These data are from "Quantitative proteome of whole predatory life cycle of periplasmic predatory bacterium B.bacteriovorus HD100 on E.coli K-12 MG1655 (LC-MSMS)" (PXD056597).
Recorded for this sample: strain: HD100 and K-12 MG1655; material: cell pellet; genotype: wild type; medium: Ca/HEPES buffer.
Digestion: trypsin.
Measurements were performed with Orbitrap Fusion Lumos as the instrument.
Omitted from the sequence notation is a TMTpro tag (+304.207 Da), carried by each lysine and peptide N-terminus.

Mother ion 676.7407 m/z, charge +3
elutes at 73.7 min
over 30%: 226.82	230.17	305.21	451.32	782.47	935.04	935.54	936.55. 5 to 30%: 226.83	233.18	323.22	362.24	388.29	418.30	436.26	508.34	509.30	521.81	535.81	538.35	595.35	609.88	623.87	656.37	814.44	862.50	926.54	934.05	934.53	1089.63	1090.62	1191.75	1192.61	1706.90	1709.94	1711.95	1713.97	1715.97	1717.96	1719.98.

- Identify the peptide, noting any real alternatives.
  GFFGTKPFSK
ID confidence: almost certain, 99%

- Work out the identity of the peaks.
  whole tag 305.21, b1 362.24, y1 451.32, b2 509.30, y2 538.35, b6++ 623.87, b3 656.37, y4 782.47, b5 814.44

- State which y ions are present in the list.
  y1, y2 and y4.

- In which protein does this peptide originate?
  Uracil-DNA glycosylase (ung, Q6MHP0), residues 235 to 244.